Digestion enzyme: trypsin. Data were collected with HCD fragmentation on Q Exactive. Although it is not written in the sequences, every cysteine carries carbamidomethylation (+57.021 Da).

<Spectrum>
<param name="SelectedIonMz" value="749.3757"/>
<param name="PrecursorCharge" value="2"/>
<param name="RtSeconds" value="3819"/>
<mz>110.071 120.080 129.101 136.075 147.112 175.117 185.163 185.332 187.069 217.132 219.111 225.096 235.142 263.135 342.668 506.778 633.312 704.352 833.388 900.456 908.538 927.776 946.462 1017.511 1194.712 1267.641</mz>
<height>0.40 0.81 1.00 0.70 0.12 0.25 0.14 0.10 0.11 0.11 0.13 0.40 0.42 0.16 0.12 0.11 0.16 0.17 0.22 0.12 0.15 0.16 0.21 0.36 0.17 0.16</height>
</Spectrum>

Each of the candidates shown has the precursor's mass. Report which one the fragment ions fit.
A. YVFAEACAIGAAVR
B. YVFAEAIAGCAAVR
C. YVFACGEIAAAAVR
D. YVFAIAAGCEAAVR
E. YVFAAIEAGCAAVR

Candidate E.

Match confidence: 0.99
Fragment ions:
* 120.080 = Imm-F
* 136.075 = Imm-Y
* 175.117 = y1
* 219.111 = int FA
* 235.142 = a2
* 263.135 = b2
* 633.312 = y6
* 704.352 = y7
* 833.388 = y8
* 946.462 = y9
* 1017.511 = y10